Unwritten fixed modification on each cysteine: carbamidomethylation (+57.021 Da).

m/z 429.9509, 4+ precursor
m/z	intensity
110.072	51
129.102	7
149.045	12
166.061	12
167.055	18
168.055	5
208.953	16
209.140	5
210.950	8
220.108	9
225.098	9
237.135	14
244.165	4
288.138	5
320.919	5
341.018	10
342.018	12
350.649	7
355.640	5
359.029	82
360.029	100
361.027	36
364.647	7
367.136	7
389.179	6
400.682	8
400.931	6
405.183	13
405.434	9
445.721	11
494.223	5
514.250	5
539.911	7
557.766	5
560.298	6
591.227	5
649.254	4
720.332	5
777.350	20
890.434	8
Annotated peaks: imm(H) 110.07 | y1-18 129.10 | a2 209.14 | b2 237.14 | y2 244.17 | HND internal 367.14 | y6(2+) 389.18 | y13(4+) 405.18 | y13(4+) iso1 405.43 | y7(2+) 445.72 | y12(3+) 494.22 | y8(2+) 514.25 | y13(3+) 539.91 | y9(2+) 557.77 | y4 560.30 | y5 720.33 | y6 777.35 | y7 890.43
Best candidate: VHNDHSHLGCCRPK
Probability: 99%
Runners-up: none close
Elemental formula: C69H109N27O21S2
Theoretical neutral mass: 1715.7733 Da
Precursor mass error: +0.7 ppm
Intensity explained: 33%
Protein's organism: Homo sapiens
Observed mass: 1715.774 Da

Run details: The sample derives from Homo sapiens. Conditions of this sample: material: ejaculated spermatozoa. Cleavage enzyme: trypsin. Tandem mass spectra were obtained by HCD.